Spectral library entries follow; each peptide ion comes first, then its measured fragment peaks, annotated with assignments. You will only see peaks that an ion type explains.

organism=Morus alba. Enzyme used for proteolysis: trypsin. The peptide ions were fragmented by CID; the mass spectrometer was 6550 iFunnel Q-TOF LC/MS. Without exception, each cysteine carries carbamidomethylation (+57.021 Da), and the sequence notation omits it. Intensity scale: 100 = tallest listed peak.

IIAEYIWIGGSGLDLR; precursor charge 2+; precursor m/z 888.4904
86.097; I=29 "Imm-L/I"
136.075; I=8 "Imm-Y"
175.117; I=18 "y1"
199.179; I=68 "a2"
227.174; I=31 "b2"
288.203; I=15 "y2"
298.213; I=15 "b3"
364.147; I=52 "AEY internal"
403.225; I=8 "y3"
427.253; I=20 "b4"
477.232; I=9 "IAEY internal"
573.335; I=17 "y5"
585.322; I=7 "y11-NH3 2+"
590.317; I=28 "b5"
703.398; I=23 "b6"
717.388; I=7 "y7"
774.408; I=100 "y8"
1002.558; I=13 "b8"
1059.585; I=7 "b9"
1073.572; I=54 "y10"
1186.645; I=12 "y11"
1349.728; I=9 "y12"
Probability correct: 0.99